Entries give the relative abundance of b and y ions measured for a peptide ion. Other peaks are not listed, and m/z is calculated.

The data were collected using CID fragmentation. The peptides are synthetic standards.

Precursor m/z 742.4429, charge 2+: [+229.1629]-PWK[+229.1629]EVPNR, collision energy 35
307.666	1	y5^2+
327.223	1	b1
386.215	25	y3
485.283	100	y4
486.295	18	y6^2+
500.305	23	b4^2+
513.302	10	b2
549.839	33	b5^2+
579.335	2	y7^2+
598.366	5	b6^2+
614.326	11	y5
655.387	33	b7^2+
870.560	14	b3
971.584	19	y6
999.603	90	b4
1098.671	36	b5
1157.663	5	y7
1195.724	2	b6
1309.767	25	b7

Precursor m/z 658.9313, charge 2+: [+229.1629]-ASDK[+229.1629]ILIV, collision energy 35
301.207	2	b1
388.239	1	b2
430.766	13	b4^2+
487.308	13	b5^2+
503.266	24	b3
543.850	100	b6^2+
600.392	45	b7^2+
814.596	17	y5
929.623	2	y6
973.608	1	b5
1016.655	3	y7
1086.692	1	b6

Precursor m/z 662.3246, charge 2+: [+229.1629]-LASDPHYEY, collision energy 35
412.167	2	y6^2+
425.735	8	b6^2+
474.187	2	y3
507.266	6	b7^2+
571.788	18	b8^2+
616.350	100	b4
708.299	66	y5
713.403	1	b5
850.462	3	b6

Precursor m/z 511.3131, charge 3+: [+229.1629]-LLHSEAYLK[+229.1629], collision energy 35
297.202	14	b3^2+
326.715	3	y3^2+
340.718	22	b4^2+
376.276	76	y1
405.240	51	b5^2+
426.755	5	y5^2+
440.758	100	b6^2+
456.338	10	b2
470.271	6	y6^2+
489.360	73	y2
522.290	82	b7^2+
538.801	1	y7^2+
578.832	42	b8^2+
593.397	21	b3
595.343	4	y8^2+
652.423	50	y3
680.429	3	b4
723.460	26	y4
809.472	2	b5
852.503	5	y5
880.509	3	b6
939.535	2	y6

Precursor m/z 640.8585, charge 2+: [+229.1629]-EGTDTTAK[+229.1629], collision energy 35
359.213	24	b1
376.276	36	y1
416.234	11	b2
433.245	2	y6^2+
447.313	26	y2
461.756	3	y7^2+
517.282	14	b3
548.361	21	y3
649.408	100	y4
733.357	13	b5
764.435	23	y5
834.404	20	b6
865.483	7	y6
905.441	17	b7
922.504	50	y7

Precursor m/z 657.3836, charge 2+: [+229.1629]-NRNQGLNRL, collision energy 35
344.213	2	b1
456.764	2	b6^2+
485.781	1	y8^2+
500.314	5	b2
513.786	8	b7^2+
515.330	2	y4
572.352	4	y5
591.836	100	b8^2+
614.357	4	b3
700.410	3	y6
742.416	2	b4
799.437	1	b5
814.453	7	y7
912.521	2	b6
1026.564	4	b7

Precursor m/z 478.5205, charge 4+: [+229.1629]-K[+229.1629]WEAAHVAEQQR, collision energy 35
303.178	2	y2
365.696	6	y6^2+
380.191	2	y10^3+
394.566	73	b6^3+
427.589	29	b7^3+
431.236	8	y3
434.225	4	y7^2+
451.268	6	b8^3+
451.779	20	b3^2+
487.297	8	b4^2+
494.282	8	b9^3+
505.262	2	y9^2+
522.816	78	b5^2+
536.968	4	b10^3+
560.279	22	y4
569.784	3	y10^2+
579.654	3	b11^3+
591.345	100	b6^2+
631.316	56	y5
640.879	3	b7^2+
662.823	1	y11^2+
730.384	13	y6
740.919	1	b9^2+
1044.624	2	b5